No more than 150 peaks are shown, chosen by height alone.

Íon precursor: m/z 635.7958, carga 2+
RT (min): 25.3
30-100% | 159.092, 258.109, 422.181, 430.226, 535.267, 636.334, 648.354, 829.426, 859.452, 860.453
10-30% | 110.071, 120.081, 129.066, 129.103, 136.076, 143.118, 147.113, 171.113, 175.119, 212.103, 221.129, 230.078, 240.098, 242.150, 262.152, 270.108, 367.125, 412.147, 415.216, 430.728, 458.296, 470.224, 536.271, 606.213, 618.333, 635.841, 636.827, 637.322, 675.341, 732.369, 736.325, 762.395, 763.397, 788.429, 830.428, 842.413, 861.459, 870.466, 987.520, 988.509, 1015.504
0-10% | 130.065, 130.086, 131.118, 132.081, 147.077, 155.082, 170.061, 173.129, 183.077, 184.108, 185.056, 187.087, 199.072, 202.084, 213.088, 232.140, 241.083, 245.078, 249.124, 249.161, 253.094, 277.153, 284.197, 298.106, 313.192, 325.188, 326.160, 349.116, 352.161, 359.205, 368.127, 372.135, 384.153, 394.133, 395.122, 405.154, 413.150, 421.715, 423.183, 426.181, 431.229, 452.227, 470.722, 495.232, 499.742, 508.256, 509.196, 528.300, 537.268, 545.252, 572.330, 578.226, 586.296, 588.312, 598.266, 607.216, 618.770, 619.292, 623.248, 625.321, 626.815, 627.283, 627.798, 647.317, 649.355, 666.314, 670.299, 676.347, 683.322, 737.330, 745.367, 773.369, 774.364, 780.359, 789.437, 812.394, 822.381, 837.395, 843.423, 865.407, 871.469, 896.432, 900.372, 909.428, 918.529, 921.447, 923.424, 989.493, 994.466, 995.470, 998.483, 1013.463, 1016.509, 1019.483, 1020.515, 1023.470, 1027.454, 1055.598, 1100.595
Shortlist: {"[Gln->pyro-Glu]-QADNPNLIC[Carbamidomethyl]SR": "99%"}
PTMs: cyclisation to pyroglutamate on the N-terminus and carbamidomethylation on C9
Error: -0.1 ppm
Backbone bonds with an ion: 9 of 10
Fragment assignments:
155.082 a2
175.119 y1
183.077 b2
262.152 y2
270.108 a3
298.106 b3
325.188 internal-PNL
384.153 a4
394.133 b4-H2O
395.122 b4-NH3
405.154 y3-NH3
412.147 b4
413.150 b4 iso1
421.715 y7-NH3²⁺
422.181 y3
423.183 y3 iso1
430.226 y7²⁺
430.728 y7²⁺ iso1
431.229 y7²⁺ iso2
509.196 b5
535.267 y4
536.271 y4 iso1
606.213 b6-NH3
607.216 b6-NH3 iso1
623.248 b6
627.283 prec-NH3²⁺
648.354 y5
649.355 y5 iso1
736.325 b7
737.330 b7 iso1
745.367 y6-NH3
762.395 y6
763.397 y6 iso1
842.413 y7-NH3
843.423 y7-NH3 iso1
859.452 y7
860.453 y7 iso1
861.459 y7 iso2

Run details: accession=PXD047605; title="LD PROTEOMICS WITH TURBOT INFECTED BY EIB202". Species of origin: Scophthalmus maximus. Recorded for this sample: material: liver lipid droplets; time: 48 hours post-injection; treatment: PBS injection (control). For digestion, trypsin was used. Acquisition: HCD on Q Exactive HF.